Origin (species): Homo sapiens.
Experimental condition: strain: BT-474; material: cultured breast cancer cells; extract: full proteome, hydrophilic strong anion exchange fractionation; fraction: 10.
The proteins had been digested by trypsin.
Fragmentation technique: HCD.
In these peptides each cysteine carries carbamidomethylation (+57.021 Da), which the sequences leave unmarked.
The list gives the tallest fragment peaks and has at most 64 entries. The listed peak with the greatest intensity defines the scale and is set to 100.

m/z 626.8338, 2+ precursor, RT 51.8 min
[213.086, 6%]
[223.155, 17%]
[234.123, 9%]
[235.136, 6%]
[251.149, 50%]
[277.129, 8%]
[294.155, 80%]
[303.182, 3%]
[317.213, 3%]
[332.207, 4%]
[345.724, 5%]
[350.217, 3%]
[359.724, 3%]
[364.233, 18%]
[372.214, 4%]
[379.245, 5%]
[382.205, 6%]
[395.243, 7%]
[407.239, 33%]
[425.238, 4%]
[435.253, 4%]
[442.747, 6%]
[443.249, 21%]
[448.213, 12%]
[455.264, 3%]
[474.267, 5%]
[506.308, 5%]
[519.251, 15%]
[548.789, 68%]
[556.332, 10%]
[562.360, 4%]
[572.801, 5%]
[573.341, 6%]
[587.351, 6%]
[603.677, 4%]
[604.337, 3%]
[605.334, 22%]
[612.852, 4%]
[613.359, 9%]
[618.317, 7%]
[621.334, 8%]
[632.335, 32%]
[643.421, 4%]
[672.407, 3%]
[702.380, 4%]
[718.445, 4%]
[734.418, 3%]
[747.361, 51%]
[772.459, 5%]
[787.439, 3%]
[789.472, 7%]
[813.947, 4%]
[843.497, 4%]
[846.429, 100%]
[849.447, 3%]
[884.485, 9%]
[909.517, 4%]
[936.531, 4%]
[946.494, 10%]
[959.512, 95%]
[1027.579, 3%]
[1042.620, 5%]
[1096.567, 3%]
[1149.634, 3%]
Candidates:
1. [Carbamyl]-LHLVDLAGSER 95%
2. [Carbamyl]-IHLVDLAGSER 5%
Elemental formula: C53H89N17O18
Calculated monoisotopic mass: 1251.6571 Da
Mass error: -3.3 ppm
Share of listed intensity explained: 68%
Backbone bonds with an ion: 7 of 10
Measured neutral mass: 1251.653 Da
Residues the ladder does not order: G8-R11
Peak labels, assuming the first:
846.429 y8
959.512 y9
294.155 b2
548.789 y10 2+
747.361 y7
251.149 HL internal
407.239 b3
632.335 y6
223.155 HL-CO internal
519.251 y5
448.213 y4
621.334 b5
618.317 p-NH3 2+
506.308 b4
379.245 a3
734.418 b6
350.217 HLV internal
787.439 b7-H2O
1096.567 y10